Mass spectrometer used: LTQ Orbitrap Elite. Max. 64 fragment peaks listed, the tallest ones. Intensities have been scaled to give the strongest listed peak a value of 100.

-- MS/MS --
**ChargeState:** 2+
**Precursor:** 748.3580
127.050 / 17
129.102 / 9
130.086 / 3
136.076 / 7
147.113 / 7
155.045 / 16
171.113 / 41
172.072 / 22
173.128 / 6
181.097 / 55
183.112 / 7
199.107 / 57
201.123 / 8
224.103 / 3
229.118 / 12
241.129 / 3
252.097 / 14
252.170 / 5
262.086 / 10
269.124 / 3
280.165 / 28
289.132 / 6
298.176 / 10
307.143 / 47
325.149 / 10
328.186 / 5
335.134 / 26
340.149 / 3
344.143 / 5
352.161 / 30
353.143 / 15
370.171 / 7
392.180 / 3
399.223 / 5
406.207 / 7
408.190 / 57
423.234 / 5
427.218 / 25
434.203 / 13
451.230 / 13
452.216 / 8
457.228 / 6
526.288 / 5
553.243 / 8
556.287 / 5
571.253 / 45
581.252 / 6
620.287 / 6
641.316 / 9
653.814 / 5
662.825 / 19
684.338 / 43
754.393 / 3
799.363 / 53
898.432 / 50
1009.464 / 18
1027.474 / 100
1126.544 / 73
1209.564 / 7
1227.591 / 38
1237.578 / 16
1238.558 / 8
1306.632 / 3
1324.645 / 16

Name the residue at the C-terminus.
It is lysine (K).

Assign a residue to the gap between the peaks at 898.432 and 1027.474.
Peak-to-peak difference 129.042; matches glutamate (E), residue mass 129.043.

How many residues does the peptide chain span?
A total of 13 residues.

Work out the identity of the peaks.
ion	m/z
y1 +K	147.113
y2 +C(cam)	307.143
y3 +T	408.190
y4 +Y	571.253
y5 +L	684.338
y6 +D	799.363
y7 +V	898.432
y8 +E	1027.474
y9 +V	1126.544
y10 +T	1227.591
y11 +P	1324.645
y11++	662.825
b2 +GN	172.072
b3 +P	269.124
b4 +T	370.171
y1-H2O	129.102
y1-NH3	130.086
y2-H2O	289.132
y4-H2O	553.243
y8-H2O	1009.464
y11-H2O	1306.632
y11-H2O++	653.814
b2-NH3	155.045
b3-NH3	252.097
b4-H2O	352.161
b4-NH3	353.143
b5-H2O	451.230
b5-NH3	452.216
b6-NH3	581.252
a3	241.129
int(PT-CO)	171.113
int(TV-CO)	173.128
int(PT-H2O)	181.097
int(TV-H2O)	183.112
int(PT)	199.107
int(TV)	201.123
int(VE)	229.118
int(TC(cam))	262.086
int(PTV-H2O)	280.165
int(PTV)	298.176
int(VEV)	328.186
int(EVD)	344.143
int(DLY)	392.180
int(PTVE)	427.218
int(EVDL)	457.228
int(PTVEV)	526.288
int(PTVEVD)	641.316
Y immonium	136.076

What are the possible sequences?
1. GNPTVEVDLYTC(cam)K	99%

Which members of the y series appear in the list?
y1, y2, y3, y4, y5, y6, y7, y8, y9, y10 and y11.

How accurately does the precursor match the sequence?
That is an error of -0.7 ppm, since the calculated m/z is 748.3585.

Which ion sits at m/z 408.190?
For m/z 408.190, the assignment is y3: the last 3 residues (TCK), charge 1+.